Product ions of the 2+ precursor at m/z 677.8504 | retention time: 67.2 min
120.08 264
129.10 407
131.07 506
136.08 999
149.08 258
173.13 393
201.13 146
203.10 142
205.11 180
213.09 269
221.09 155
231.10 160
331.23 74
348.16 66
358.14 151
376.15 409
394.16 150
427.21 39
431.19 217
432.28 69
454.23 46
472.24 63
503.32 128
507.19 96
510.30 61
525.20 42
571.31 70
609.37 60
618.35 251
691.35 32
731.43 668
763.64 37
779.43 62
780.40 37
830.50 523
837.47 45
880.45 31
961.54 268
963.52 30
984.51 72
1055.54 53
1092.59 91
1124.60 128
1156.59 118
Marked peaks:
- 136.08: Imm-Y
- 731.43: y7
- 830.50: y8
- 376.15: b3-H2O
- 129.10: y1-H2O
- 213.09: b2-H2O
- 961.54: y9
- 618.35: y6
- 231.10: b2
- 394.16: b3
- 203.10: a2
- 1124.60: y10
- 503.32: y5
- 507.19: b4-H2O
- 331.23: y3
- 432.28: y4
- 525.20: b4
Ranking:
  ETYMVLDATALK [almost certain, 99%]
Formula: C60H99N13O20S
Mass error: +0.9 ppm
Explained intensity: 59%
Cleavages seen: 8 of 11
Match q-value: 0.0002
Source protein: DNA mismatch repair protein (PF3D7_0505500, Q8I447)
Species: Plasmodium falciparum

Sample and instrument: Organism: Plasmodium falciparum 3D7. Experimental condition: strain: 3D7. Proteins were proteolysed with trypsin. Instrument = Q Exactive HF-X; fragmentation = HCD.